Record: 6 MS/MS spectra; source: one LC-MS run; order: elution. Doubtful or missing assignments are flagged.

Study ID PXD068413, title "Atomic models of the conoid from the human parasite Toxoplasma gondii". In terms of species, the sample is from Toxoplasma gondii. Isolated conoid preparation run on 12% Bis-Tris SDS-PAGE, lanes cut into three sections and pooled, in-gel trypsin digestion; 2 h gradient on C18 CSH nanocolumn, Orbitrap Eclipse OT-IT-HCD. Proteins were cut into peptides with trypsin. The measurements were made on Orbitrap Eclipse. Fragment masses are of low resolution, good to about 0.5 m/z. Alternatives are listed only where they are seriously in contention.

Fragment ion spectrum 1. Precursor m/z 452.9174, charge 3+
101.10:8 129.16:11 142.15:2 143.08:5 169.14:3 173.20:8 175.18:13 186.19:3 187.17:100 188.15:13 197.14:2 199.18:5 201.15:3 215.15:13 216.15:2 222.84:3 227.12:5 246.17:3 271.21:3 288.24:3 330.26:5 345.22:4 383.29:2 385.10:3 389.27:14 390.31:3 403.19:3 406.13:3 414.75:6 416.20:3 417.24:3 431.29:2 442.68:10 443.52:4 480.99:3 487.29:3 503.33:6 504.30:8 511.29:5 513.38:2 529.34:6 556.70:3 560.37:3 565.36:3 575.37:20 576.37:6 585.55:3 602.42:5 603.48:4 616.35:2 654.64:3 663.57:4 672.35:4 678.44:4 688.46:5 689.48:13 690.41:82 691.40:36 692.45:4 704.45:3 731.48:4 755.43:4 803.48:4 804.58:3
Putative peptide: no reliable match

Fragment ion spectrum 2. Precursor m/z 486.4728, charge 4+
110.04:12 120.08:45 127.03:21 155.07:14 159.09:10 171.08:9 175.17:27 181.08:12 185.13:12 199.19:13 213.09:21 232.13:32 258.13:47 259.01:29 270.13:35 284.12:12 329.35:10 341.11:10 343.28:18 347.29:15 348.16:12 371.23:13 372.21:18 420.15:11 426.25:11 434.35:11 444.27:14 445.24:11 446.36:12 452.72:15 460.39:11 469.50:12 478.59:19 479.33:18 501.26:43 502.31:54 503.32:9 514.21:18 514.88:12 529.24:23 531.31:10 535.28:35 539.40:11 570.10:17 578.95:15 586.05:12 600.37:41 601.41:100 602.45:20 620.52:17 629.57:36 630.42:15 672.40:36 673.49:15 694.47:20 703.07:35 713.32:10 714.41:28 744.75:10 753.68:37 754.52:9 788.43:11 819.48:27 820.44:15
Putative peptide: GPDAPTFTEAHFHTGSDR (prob. 0.99)
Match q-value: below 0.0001; Protein match: Uncharacterized protein (TGME49_225020, S8G5Q1)
Assigned peaks: immonium H = 110.04; immonium F = 120.08; b2 = 155.07; y1 = 175.17; b3 = 270.13; b4 = 341.11; y4 = 434.35; y9^2+ = 514.21; y5 = 535.28; y10^2+ = 578.95; y11^2+ = 629.57; y6 = 672.40; y6 iso1 = 673.49; y12^2+ = 703.07; y13^2+ = 753.68; y7 = 819.48; y7 iso1 = 820.44

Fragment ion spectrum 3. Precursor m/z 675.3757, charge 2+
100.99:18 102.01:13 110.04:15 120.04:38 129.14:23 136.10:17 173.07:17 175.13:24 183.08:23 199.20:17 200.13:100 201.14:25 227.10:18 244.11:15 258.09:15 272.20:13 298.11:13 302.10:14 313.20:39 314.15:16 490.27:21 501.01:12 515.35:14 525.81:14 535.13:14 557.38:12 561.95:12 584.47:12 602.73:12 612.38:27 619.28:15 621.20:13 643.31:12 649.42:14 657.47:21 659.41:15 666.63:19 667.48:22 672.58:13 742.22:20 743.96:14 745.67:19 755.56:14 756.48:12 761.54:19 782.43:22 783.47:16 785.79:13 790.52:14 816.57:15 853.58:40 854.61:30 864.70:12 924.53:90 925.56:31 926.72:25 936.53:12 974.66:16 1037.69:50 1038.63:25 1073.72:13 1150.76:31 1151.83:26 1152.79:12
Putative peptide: AQIIAAYETLTR (prob. 0.99)
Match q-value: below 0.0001; Protein match: tRNA carboxymethyluridine synthase (ELP3, A0A125YMC0)
Assigned peaks: immonium Y = 136.10; y1 = 175.13; b2-NH3 = 183.08; b2 = 200.13; b3 = 313.20; y4 = 490.27; y5 = 619.28; precursor-H2O^2+ = 666.63; y6 = 782.43; y7 = 853.58; y8 = 924.53; y8 iso1 = 925.56; y9 = 1037.69; y9 iso1 = 1038.63; y10 = 1150.76; y10 iso1 = 1151.83

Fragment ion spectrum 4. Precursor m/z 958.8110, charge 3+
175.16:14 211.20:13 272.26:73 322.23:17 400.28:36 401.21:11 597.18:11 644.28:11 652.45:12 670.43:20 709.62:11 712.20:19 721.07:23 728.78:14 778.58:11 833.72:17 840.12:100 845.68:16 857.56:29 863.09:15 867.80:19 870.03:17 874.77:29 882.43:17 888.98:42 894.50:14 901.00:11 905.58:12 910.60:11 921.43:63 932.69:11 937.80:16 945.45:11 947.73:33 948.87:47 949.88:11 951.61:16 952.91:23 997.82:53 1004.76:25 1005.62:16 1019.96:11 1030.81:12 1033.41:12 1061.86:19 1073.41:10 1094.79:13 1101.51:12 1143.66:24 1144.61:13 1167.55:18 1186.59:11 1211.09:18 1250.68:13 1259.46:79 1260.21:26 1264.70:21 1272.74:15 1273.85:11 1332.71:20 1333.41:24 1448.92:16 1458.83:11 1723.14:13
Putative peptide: LPFPSTSHLFGSYPPAGSPSSRPSSASR (prob. 0.90)
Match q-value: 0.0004; Protein match: Proteophosphoglycan PPG1 (PPG1, A0A125YQC7)
Assigned peaks: y1 = 175.16; b2 = 211.20; y15^2+ = 721.07; y23^3+ = 778.58; y25^3+ = 840.12; b17-H2O^2+ = 870.03; y18^2+ = 874.77; y26^3+ = 888.98; b27^3+ = 901.00; y27^3+ = 921.43; y19^2+ = 947.73; precursor-H2O^3+ = 952.91; y20^2+ = 1004.76; y21^2+ = 1073.41; y11-NH3 = 1101.51; y23^2+ or b11-NH3 = 1167.55; y25^2+ = 1259.46; y26^2+ = 1332.71

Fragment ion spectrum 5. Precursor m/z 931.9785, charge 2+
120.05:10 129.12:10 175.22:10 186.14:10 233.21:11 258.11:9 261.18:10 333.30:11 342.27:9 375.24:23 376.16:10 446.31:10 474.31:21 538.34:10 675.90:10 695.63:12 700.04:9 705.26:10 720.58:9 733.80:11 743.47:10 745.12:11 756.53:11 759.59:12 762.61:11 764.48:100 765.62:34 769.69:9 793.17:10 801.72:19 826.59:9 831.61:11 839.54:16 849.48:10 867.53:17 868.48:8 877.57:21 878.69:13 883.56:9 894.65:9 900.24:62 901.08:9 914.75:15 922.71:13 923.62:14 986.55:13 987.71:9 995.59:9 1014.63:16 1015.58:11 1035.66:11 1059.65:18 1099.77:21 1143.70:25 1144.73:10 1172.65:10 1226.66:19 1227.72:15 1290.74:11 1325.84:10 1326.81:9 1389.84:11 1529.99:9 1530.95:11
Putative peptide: FLNVVM(ox)EHIPETVYR (prob. 0.99)
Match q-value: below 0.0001; Protein match: Cell-cycle-associated protein kinase GSK, putative (TGME49_265330, A0A125YY77)
Assigned peaks: y1 = 175.22; a2 = 233.21; b2 = 261.18; b3 = 375.24; a4 = 446.31; b4 = 474.31; y4 = 538.34; y11^2+ = 695.63; b6 = 720.58; y12^2+ = 745.12; y6 = 764.48; y6 iso1 = 765.62; b7 = 849.48; y7 = 877.57; y7 iso1 = 878.69; b8 = 986.55; b8 iso1 = 987.71; y8 = 1014.63; y8 iso1 = 1015.58; b9 = 1099.77; y9 = 1143.70; y9 iso1 = 1144.73; y10 = 1290.74; b11 = 1325.84; b11 iso1 = 1326.81; y11 = 1389.84

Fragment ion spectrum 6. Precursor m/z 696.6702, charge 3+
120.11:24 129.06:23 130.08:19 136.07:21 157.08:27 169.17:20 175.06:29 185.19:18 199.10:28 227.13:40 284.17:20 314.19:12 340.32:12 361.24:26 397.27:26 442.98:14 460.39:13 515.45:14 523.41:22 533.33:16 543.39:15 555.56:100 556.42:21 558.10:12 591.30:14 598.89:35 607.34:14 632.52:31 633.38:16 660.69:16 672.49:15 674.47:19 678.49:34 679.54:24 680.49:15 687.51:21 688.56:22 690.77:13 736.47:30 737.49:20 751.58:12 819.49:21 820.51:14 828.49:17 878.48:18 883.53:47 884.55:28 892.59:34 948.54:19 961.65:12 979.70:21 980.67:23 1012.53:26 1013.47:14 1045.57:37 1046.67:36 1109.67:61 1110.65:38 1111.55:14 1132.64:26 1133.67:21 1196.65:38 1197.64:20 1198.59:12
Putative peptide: KM(ox)LGSYPVSPEFEM(ox)VWR (prob. 0.99)
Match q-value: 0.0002; Protein match: Uncharacterized protein (TGME49_227910, A0A125YW21)
Assigned peaks: immonium F = 120.11; immonium Y = 136.07; y2 = 361.24; b7^2+ = 397.27; y3 = 460.39; b5-H2O = 515.45; b5 = 533.33; y8^2+ = 555.56; y9^2+ = 598.89; y4 = 607.34; b6-H2O = 678.49; precursor-H2O^3+ = 690.77; y5 = 736.47; y6 = 883.53; y6 iso1 = 884.55; b8 = 892.59; b16-H2O^2+ = 948.54; b9 = 979.70; y16^2+ = 980.67; y7 = 1012.53; y7 iso1 = 1013.47; y8 = 1109.67; y8 iso1 = 1110.65; y9 = 1196.65; y9 iso1 = 1197.64